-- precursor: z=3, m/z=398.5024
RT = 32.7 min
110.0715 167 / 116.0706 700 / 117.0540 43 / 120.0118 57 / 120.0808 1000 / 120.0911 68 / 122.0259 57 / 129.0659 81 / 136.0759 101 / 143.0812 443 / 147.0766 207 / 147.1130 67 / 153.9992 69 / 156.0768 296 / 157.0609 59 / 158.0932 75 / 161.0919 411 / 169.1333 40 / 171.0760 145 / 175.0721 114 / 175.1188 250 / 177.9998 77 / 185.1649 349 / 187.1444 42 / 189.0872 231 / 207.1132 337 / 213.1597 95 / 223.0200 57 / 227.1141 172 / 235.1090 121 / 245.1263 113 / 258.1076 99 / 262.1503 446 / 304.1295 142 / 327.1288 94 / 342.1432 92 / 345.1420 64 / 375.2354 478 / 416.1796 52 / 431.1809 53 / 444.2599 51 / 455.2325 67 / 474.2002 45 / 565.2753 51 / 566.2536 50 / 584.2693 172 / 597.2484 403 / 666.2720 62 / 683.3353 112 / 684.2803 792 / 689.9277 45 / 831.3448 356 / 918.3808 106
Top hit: STSSFSC[Cysteinyl]LSR (prob. 0.90)
PTMs: cysteinylation on C7; Chemical formula: C46H76N14O19S2; Theoretical neutral mass: 1192.4853 Da; Precursor mass error: +0.1 ppm; Cleavages seen: 8 of 9; Protein's organism: Homo sapiens; Neutral mass: 1192.485 Da; Stretches of unproven order: S1-T2
Assigned peaks: 120.0808 Imm-F, 147.0766 SS-CO internal, 157.0609 SS-H2O internal, 158.0932 y1-NH3, 161.0919 a2, 171.0760 b2-H2O, 175.0721 SS internal, 175.1188 y1, 189.0872 b2, 207.1132 SF-CO internal, 235.1090 SF internal, 245.1263 y2-NH3, 258.1076 b3-H2O, 262.1503 y2, 345.1420 b4-H2O, 375.2354 y3, 416.1796 y6++, 597.2484 b6, 666.2720 y5-H2O, 684.2803 y5, 831.3448 y6, 918.3808 y7

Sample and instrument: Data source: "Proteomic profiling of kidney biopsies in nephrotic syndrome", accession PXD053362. Taxon: Homo sapiens. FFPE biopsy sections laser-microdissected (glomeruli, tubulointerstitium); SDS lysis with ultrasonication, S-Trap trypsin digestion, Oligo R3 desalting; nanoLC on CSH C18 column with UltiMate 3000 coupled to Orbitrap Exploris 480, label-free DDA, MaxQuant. Sample details: material: laser-microdissected kidney biopsy tissue (FFPE); clinical group: idiopathic nephrotic syndrome. Protease: trypsin. Instrument = Orbitrap Exploris 480; fragmentation = HCD.